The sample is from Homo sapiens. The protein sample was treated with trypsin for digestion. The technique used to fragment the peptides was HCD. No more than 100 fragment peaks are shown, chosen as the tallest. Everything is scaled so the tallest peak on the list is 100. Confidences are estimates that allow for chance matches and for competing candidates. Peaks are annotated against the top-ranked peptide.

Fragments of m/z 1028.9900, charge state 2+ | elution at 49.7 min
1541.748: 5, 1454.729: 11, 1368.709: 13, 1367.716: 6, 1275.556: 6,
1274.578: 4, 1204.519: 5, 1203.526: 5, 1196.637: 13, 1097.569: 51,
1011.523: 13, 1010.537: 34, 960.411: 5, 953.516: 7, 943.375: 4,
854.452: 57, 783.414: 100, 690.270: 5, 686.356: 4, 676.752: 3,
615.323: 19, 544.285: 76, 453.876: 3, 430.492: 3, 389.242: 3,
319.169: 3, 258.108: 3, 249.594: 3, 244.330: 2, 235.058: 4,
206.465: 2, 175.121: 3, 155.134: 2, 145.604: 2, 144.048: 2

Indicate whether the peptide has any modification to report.
No, there is none to report.

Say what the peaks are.
175.121 (y1) | 319.169 (y3) | 544.285 (y6) | 615.323 (y7) | 686.356 (y8) | 783.414 (y9) | 854.452 (y10) | 953.516 (y11) | 1010.537 (y12) | 1097.569 (y13) | 1196.637 (y14) | 1367.716 (y16) | 1454.729 (y17) | 1541.748 (y18) | 258.108 (b3) | 690.270 (b9) | 960.411 (b12) | 1203.526 (b15) | 1274.578 (b16) | 943.375 (b12-NH3)

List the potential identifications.
GAEGGGSSSGNVSGVAPAAPAGGSR - 99%

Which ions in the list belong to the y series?
y1, y3, y6, y7, y8, y9, y10, y11, y12, y13, y14, y16, y17 and y18.

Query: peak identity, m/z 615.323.
The ion y7 accounts for m/z 615.323: the last 7 residues (APAGGSR), charge 1+.

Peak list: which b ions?
b3, b9, b12, b15 and b16.

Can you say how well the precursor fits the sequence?
m/z calculated: 1028.9858. Resulting error: +4.1 ppm.